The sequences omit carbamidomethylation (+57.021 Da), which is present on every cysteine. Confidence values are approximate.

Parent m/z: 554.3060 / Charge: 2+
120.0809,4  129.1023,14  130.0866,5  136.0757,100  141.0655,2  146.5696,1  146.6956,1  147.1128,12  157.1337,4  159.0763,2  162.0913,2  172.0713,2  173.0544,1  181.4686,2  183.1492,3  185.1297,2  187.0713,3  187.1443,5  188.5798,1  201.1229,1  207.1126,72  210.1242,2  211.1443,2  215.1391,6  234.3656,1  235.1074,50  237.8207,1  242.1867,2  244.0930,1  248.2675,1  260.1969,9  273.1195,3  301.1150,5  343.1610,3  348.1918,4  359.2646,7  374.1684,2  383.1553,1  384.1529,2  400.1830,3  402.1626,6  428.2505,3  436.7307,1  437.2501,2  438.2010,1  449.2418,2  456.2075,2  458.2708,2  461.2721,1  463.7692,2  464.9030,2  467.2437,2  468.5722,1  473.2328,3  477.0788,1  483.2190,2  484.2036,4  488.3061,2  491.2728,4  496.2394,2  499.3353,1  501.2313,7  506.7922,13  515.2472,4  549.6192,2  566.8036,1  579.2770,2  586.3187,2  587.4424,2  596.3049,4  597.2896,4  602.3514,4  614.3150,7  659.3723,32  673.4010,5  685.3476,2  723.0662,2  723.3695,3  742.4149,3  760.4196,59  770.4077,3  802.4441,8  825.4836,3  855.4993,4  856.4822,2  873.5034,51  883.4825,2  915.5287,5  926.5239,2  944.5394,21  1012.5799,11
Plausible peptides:
  YALTGNEVLK: 99%
Intensity explained: 76%; Protein's organism: Trichoplusia ni; Order taken from the database: none
Fragment matches:
129.1023: y1-18
130.0866: y1-17
136.0757: Imm-Y
141.0655: internal TG-18
147.1128: y1
157.1337: internal AL-28
159.0763: internal TG
172.0713: internal GN
185.1297: internal AL
187.1443: internal LT-28
207.1126: a2
215.1391: internal LT
235.1074: b2
242.1867: y2-18
244.0930: internal NE
260.1969: y2
273.1195: internal TGN
301.1150: internal GNE
343.1610: internal NEV
348.1918: b3
359.2646: y3
400.1830: internal GNEV
402.1626: internal TGNE
428.2505: y8-18(2+)
449.2418: b4
463.7692: y9-18(2+)
488.3061: y4
602.3514: y5
659.3723: y6
742.4149: y7-18
760.4196: y7
855.4993: y8-18
856.4822: y8-17
873.5034: y8
926.5239: y9-18
944.5394: y9

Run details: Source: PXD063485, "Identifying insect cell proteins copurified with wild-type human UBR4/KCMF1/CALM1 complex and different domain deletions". Source species: Trichoplusia ni. Sample conditions: strain: High Five cells; material: purified recombinant human UBR4/KCMF1/CALM1 complex with copurified insect proteins; extract: HisTrap affinity and size-exclusion purification. Protease used: trypsin. The peptide ions were fragmented by HCD; the mass spectrometer was Orbitrap Exploris 480.